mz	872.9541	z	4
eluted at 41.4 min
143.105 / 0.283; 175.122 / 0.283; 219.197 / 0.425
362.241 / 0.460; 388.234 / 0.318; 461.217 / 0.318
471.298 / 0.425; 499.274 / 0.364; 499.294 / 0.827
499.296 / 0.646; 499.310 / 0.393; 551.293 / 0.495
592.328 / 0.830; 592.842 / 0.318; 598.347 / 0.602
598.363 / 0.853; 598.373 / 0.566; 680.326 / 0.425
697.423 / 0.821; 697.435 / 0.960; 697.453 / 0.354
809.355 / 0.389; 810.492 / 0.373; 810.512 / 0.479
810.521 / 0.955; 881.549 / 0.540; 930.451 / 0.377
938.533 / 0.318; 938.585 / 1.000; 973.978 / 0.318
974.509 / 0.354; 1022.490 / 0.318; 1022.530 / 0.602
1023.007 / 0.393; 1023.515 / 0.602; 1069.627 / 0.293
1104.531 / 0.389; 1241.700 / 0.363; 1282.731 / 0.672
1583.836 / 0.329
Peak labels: 175.122: y1 +R, 388.234: y3 +NV, 551.293: y4 +Y, 680.326: y5 +E, 1241.700: y7 +K[iTRAQ8plex]E, 1583.836: y10 +ENV, 973.978: y13²⁺ +SEF, 1022.530: y14²⁺ +P, 362.241: b1 +[iTRAQ8plex]-G, 499.294: b2 +H, 598.363: b3 +V, 697.435: b4 +V, 810.512: b5 +L, 881.549: b6 +A, 938.585: b7 +G, 1069.627: b8 +M, 592.328: b9²⁺ +N, 1282.731: b10 +V, 471.298: a2
Candidate: [iTRAQ8plex]-GHVVLAGMNVYPSEFENVK[iTRAQ8plex]EEYNVR
Confidence: 99%
Formula: C142[13C]14H242N40[15N]2O46S
Calculated mass: 3487.8019 Da
Mass error: -4.2 ppm
Cleavages seen: 18 of 24
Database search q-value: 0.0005
Protein match: Thioredoxin domain-containing protein (PDIA5, A0ABI7XN70)
Residues: 203-227
Protein's organism: Felis catus

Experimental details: Source organism: Felis catus. Conditions of this sample: time: 7 days post-infection. The enzyme used for digestion was trypsin. Recorded on TripleTOF 5600.